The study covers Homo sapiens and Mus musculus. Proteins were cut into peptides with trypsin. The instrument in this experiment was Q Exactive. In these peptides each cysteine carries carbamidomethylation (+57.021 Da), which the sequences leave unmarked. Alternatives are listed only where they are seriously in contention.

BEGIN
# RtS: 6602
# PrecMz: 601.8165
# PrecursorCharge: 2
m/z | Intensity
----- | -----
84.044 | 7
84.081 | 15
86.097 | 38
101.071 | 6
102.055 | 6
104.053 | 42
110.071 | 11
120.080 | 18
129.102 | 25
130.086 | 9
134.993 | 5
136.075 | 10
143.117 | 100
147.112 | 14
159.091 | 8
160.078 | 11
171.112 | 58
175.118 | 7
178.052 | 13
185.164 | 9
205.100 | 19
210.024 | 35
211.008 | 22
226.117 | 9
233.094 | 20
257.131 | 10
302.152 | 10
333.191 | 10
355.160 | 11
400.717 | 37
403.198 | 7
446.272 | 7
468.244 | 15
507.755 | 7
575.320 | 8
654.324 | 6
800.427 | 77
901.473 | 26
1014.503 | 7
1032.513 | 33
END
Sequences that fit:
* AVMTPQELWK (99%)
Formula: C55H87N13O15S; Precursor error: +1.6 ppm; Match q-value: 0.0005; Specificity: one end was not made by the enzyme; Residues the ladder does not order: A1-V2, P5-Q6
Labelled peaks:
imm(E-H2O): 84.044
imm(K-NH3): 84.081
imm(L/I): 86.097
imm(Q): 101.071
imm(E): 102.055
imm(M): 104.053
y(1)-H2O: 129.102
y(1)-NH3: 130.086
a(2): 143.117
y(1): 147.112
imm(W): 159.091
b(2): 171.112
int(MT-CO): 205.100
int(PQ): 226.117
int(MT): 233.094
b(3): 302.152
y(2): 333.191
int(PQE): 355.160
y(6)^2: 400.717
b(4): 403.198
y(3): 446.272
int(PQEL): 468.244
y(8)-H2O^2: 507.755
y(4): 575.320
int(PQELW): 654.324
y(6): 800.427
y(7): 901.473
y(8)-H2O: 1014.503
y(8): 1032.513